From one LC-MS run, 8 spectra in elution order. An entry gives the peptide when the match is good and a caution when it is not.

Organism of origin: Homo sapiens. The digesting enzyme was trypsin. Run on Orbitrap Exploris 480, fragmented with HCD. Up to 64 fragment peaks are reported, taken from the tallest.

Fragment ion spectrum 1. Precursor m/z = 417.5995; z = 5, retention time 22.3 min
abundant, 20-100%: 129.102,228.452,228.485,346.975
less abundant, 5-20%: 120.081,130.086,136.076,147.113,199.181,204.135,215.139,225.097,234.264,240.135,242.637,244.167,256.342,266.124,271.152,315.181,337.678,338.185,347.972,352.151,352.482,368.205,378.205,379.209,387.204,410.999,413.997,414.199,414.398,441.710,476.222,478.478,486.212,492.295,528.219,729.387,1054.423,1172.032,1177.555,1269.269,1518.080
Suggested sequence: HQLIHTEEKPFQCGECGK (90%)
PTMs: none
Precursor error: -0.2 ppm
Bond coverage: 6 of 17
Labelled peaks:
- Imm-F, 120.081
- y1-H2O, 129.102
- y1-NH3, 130.086
- y1, 147.113
- y2, 204.135
- b2, 266.124
- b5^2+, 315.181
- b3, 379.209
- precursor-H2O^5+, 413.997
- precursor-NH3^5+, 414.199
- precursor-NH3^5+ M+1, 414.398
- b4, 492.295

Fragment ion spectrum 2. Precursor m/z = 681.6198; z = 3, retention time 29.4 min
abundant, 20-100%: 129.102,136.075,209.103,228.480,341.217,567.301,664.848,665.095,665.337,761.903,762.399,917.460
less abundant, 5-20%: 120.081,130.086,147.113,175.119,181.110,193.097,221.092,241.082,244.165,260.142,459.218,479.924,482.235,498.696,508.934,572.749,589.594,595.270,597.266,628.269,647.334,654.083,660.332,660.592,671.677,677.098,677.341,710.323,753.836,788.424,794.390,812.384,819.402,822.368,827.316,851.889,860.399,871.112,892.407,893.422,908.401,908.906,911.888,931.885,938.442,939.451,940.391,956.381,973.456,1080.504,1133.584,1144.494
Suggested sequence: YGDGGSSFQSTTGHCVHM[Oxidation]R (90%)
PTMs: oxidation on M18
Precursor error: +0.3 ppm
Bond coverage: 7 of 18
Labelled peaks:
- Imm-F, 120.081
- Imm-Y, 136.075
- y1, 175.119
- a2, 193.097
- b2, 221.092
- y3, 459.218
- y10^2+, 572.749
- y11-NH3^2+, 628.269
- y12^2+, 710.323
- y13^2+, 753.836
- y17^2+, 911.888
- y18-NH3^2+, 931.885
- y18^2+, 940.391
- y10-CH4SO, 1080.504
- y10, 1144.494

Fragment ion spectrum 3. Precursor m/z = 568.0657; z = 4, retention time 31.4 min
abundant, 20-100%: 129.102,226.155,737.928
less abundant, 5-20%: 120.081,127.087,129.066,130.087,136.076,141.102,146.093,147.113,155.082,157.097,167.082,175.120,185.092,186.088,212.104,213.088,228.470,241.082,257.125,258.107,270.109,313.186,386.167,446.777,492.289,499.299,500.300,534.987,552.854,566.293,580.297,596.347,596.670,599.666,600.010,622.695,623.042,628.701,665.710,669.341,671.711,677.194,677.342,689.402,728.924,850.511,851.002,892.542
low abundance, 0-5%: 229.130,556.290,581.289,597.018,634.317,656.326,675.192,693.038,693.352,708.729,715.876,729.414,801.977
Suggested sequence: AGQEPSPKPGTDVIPAAPRKPR (99%)
PTMs: none
Precursor error: -0.1 ppm
Bond coverage: 11 of 21
Labelled peaks:
- b2, 129.066
- y1, 175.120
- a3, 229.130
- b3, 257.125
- int(SPK), 313.186
- b4, 386.167
- y8^2+, 446.777
- y14^3+, 492.289
- y15^3+, 534.987
- y10^2+, 552.854
- y17^3+, 596.347
- y18^3+, 628.701
- y19^3+, 671.711
- y13^2+, 689.402
- y14-H2O^2+, 728.924
- y14-NH3^2+, 729.414
- y14^2+, 737.928
- y15^2+, 801.977
- y16^2+, 850.511
- y8, 892.542

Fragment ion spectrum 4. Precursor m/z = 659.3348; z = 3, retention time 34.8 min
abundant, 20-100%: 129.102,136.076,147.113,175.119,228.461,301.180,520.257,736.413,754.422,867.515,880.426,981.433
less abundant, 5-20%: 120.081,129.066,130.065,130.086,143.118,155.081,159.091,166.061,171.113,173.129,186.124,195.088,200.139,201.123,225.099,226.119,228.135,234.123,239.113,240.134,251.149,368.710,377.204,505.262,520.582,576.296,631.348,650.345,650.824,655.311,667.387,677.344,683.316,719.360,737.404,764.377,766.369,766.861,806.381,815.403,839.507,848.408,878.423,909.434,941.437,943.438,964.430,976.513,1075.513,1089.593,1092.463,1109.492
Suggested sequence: QRPLTASLQCNSTAQTEK (99%)
PTMs: none
Precursor error: +1.7 ppm
Bond coverage: 11 of 17
Labelled peaks:
- y1-H2O, 129.102
- y1-NH3, 130.086
- y1, 147.113
- b7-H2O^2+, 368.710
- y3, 377.204
- y4, 505.262
- y5, 576.296
- y12^2+, 655.311
- b6, 667.387
- y6, 677.344
- b7-H2O, 736.413
- b7, 754.422
- y7, 764.377
- y8, 878.423
- y9, 981.433
- y10-NH3, 1092.463
- y10, 1109.492

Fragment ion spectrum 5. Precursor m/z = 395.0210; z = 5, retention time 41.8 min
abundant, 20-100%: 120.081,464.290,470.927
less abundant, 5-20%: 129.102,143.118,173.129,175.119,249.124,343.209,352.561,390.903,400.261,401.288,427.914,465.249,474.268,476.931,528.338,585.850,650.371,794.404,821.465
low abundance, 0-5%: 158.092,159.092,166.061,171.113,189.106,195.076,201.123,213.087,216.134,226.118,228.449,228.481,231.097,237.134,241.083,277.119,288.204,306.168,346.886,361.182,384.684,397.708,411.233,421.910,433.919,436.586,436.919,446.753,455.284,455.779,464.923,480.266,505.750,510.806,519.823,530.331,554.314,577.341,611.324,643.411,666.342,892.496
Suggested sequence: VHQEGLSLSKAPIHLGER (90%)
PTMs: none
Precursor error: -0.6 ppm
Bond coverage: 10 of 17
Labelled peaks:
- y1-NH3, 158.092
- y1, 175.119
- b2, 237.134
- y5^2+, 306.168
- y3, 361.182
- y7^2+, 411.233
- y12^3+, 436.586
- y12^3+ M+1, 436.919
- y8^2+, 446.753
- y4, 474.268
- y9^2+, 510.806
- y10^2+, 554.314
- y5, 611.324
- y7, 821.465
- y8, 892.496
Likely also present: VACIGAWHPAR, charge 3, m/z 394.21; its peaks: b2 171.113, y3 343.209, y4 480.266, y5 666.342, y7 794.404

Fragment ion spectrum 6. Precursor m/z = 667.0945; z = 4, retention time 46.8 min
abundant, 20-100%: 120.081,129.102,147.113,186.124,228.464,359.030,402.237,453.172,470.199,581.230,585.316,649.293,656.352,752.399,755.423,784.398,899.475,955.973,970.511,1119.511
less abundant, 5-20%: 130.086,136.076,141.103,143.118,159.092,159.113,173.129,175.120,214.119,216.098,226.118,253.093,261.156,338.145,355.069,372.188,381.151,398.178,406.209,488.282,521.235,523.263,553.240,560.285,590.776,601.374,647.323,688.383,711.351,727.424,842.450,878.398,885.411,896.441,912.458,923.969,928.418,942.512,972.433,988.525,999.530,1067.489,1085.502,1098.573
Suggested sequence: RLWEAVSGAQPVGREEVEHM[Oxidation]IQK (90%)
PTMs: oxidation on M20
Precursor error: +1.8 ppm
Bond coverage: 8 of 22
Labelled peaks:
- y1-H2O, 129.102
- y1-NH3, 130.086
- y1, 147.113
- Imm-W, 159.092
- int(SGA), 216.098
- y13^3+, 523.263
- b4, 585.316
- b5, 656.352
- a6, 727.424
- y13-CH4SO^2+, 752.399
- b6, 755.423
- y13^2+, 784.398
- b7, 842.450
- b8, 899.475
- y16^2+, 912.458
- y17-CH4SO^2+, 923.969
- a9, 942.512
- y17^2+, 955.973
- b9, 970.511
- b10, 1098.573

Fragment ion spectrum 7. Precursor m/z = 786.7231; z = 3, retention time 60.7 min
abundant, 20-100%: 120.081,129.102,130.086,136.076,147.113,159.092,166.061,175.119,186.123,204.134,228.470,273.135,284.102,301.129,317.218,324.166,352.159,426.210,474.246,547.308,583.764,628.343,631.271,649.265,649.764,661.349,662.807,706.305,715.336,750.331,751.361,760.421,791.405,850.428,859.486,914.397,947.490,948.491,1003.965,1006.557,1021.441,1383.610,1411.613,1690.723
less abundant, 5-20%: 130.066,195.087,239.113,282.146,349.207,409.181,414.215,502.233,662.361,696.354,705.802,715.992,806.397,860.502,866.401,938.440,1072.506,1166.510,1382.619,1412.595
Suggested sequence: YHINSVHAEDWFVVNPTTTK (99%)
PTMs: none
Precursor error: +1.5 ppm
Bond coverage: 11 of 19
Labelled peaks:
- Imm-F, 120.081
- y1-H2O, 129.102
- y1-NH3, 130.086
- Imm-Y, 136.076
- y1, 147.113
- Imm-W, 159.092
- a2, 273.135
- b2, 301.129
- int(SVH), 324.166
- y3, 349.207
- b3, 414.215
- b7^2+, 426.210
- y5, 547.308
- b10^2+, 583.764
- y6, 661.349
- b12^2+, 750.331
- y7, 760.421
- y8, 859.486
- y9, 1006.557
- b10, 1166.510

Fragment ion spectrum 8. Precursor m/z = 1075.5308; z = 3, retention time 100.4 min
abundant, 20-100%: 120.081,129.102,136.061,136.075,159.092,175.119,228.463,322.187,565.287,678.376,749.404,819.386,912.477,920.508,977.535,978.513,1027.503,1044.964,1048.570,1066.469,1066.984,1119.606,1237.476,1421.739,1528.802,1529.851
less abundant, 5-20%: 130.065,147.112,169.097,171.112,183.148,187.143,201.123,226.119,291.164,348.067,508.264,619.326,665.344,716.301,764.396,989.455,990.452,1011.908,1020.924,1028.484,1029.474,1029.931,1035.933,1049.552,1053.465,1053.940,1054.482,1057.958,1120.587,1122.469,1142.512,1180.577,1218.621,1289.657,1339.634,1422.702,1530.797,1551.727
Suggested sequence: QDLSAAAAAGIFWASDVEPSPLNLSSGPEPAR (60%)
Labelled peaks:
- Imm-F, 120.081
- Imm-W, 159.092
- y1, 175.119
- y12^2+, 619.326
- y10, 1027.503
- y14, 1421.739